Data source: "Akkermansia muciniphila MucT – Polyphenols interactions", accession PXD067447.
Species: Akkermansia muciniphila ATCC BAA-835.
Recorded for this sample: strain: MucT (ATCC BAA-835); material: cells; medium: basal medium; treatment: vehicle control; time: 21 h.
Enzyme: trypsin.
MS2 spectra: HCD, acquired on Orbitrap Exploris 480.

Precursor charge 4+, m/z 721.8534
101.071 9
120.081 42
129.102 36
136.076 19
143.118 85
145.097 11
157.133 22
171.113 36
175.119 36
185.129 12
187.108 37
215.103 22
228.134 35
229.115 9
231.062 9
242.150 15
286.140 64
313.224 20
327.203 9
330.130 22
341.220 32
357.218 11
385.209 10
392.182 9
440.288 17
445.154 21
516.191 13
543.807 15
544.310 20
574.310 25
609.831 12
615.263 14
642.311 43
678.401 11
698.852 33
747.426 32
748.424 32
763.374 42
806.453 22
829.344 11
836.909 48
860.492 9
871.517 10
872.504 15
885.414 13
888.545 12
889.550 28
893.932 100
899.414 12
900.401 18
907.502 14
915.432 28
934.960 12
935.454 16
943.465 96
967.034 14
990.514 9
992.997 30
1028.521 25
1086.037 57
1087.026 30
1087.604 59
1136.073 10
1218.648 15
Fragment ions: y(1) 175.119, y(4) 574.310, y(7) 915.432, y(10)++ 642.311, y(11)++ 698.852, y(12)++ 763.374, y(13)++ 836.909, y(14)++ 893.932, y(15)++ 943.465, y(16)++ 992.997, y(17)++ 1028.521, y(18)++ 1086.037, b(2) 171.113, b(3) 286.140, b(4) 385.209, b(6) 615.263, b(9) 900.401, y(14)-NH3++ 885.414, y(15)-NH3++ 934.960, a(2) 143.118, int DV-CO 187.108, int DV 215.103, int DD 231.062, int DVD 330.130, int DVDD 445.154, immonium F 120.081, immonium Y 136.076, y(15)-NH3++ 13C 935.454
Peptide matches: {"GLDVDDVDAVVNFELPRDPEDYVHR": "99%"}
Modified residues: none | Chemical formula: C126H190N34O44 | Error: +5.9 ppm | Share of listed intensity explained: 61% | Backbone bonds with an ion: 16 of 24 | Observed mass: 2883.384 Da
Probably co-isolated: LAGVVLPLFSLRR/2 at m/z 720.96, with b(2) 185.129, b(3) 242.150, b(4) 341.220, b(5) 440.288, y(5) 678.401, y(7) 888.545